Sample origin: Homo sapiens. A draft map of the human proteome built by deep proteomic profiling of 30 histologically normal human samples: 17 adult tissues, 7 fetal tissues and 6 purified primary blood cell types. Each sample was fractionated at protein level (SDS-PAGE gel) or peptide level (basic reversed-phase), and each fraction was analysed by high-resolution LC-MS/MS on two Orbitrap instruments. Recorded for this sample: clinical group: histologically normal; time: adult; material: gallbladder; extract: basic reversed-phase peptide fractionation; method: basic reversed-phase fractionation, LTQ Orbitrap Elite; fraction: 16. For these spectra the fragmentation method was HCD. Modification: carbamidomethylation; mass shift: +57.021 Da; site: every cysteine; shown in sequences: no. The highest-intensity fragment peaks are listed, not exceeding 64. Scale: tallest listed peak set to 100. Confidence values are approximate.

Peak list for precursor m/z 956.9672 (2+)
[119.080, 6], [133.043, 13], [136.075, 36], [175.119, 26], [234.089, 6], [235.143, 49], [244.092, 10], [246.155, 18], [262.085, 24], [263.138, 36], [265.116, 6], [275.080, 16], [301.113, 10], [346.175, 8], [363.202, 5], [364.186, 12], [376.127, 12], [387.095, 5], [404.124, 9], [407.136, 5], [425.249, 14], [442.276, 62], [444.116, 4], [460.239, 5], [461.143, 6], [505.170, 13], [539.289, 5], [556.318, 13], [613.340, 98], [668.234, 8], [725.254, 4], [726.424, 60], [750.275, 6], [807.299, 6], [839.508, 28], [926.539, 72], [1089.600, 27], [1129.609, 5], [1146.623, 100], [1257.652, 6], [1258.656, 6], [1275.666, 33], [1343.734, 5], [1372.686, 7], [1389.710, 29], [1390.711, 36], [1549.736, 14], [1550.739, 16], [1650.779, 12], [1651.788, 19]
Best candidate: VYTCNEGYSLIGNPVAR, 99%
Modifications: only the fixed ones
Chemical formula: C83H129N23O27S
Mass error: +2.6 ppm
Matched intensity: 95%
Backbone bonds with an ion: 14 of 16
Observed mass: 1911.920 Da
Residues whose order the peaks leave open: V1-Y2, P14-V15
Ions assigned:
| m/z | ion |
|---|---|
| 133.043 | Imm-C(cam) |
| 136.075 | Imm-Y |
| 175.119 | y1 |
| 234.089 | int TC-CO |
| 235.143 | a2 |
| 244.092 | int NE |
| 246.155 | y2 |
| 262.085 | int TC |
| 263.138 | b2 |
| 265.116 | int YT |
| 275.080 | int CN |
| 301.113 | int NEG |
| 346.175 | b3-H2O |
| 364.186 | b3 |
| 376.127 | int TCN |
| 404.124 | int CNE |
| 425.249 | y4-NH3 |
| 442.276 | y4 |
| 461.143 | int CNEG |
| 505.170 | int TCNE |
| 539.289 | y5-NH3 |
| 556.318 | y5 |
| 613.340 | y6 |
| 726.424 | y7 |
| 750.275 | b6-NH3 |
| 807.299 | b7-NH3 |
| 839.508 | y8 |
| 926.539 | y9 |
| 1089.600 | y10 |
| 1146.623 | y11 |
| 1257.652 | y12-H2O |
| 1258.656 | y12-H2O M+1 |
| 1275.666 | y12 |
| 1372.686 | y13-NH3 |
| 1389.710 | y13 |
| 1390.711 | y13 M+1 |
| 1549.736 | y14 |
| 1550.739 | y14 M+1 |
| 1650.779 | y15 |
| 1651.788 | y15 M+1 |